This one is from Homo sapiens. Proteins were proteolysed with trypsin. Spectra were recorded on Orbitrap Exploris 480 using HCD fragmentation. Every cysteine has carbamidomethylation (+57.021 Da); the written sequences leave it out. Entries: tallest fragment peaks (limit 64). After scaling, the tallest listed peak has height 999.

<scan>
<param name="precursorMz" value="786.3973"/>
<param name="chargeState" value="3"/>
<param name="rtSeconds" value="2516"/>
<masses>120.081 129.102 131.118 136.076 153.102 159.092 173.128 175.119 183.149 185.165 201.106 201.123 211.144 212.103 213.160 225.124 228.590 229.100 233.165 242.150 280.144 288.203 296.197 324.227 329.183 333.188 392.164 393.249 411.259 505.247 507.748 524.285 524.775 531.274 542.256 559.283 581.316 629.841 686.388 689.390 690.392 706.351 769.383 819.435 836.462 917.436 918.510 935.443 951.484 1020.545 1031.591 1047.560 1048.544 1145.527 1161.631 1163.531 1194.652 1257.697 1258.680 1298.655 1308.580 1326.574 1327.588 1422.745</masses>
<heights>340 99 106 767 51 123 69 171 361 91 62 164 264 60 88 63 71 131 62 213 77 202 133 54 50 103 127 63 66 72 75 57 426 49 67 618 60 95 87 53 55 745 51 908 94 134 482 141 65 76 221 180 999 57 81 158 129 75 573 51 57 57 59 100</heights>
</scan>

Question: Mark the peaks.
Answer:
y1+: 175.119
y3+: 333.188
y5+: 559.283
y5++: 280.144
y7+: 819.435
y8+: 918.510
y9+: 1031.591
y10+: 1194.652
y12+: 1422.745
b2+: 242.150
b3+: 329.183
b9+: 935.443
b11+: 1163.531
y5-NH3+: 542.256
b2-NH3+: 225.124
b9-H2O+: 917.436
b11-H2O+: 1145.527
b12-H2O+: 1308.580
int(LV-CO): 185.165
int(PM-CO): 201.106
int(LV): 213.160
int(PM): 229.100
int(PMY): 392.164
int(PMYL): 505.247
immonium F: 120.081
immonium Y: 136.076

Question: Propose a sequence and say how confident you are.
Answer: LQSYVDAGTPMYLVIFPEGTR (0.99)

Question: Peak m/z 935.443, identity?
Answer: m/z 935.443: b9+, the first 9 residues (LQSYVDAGT), charge 1+.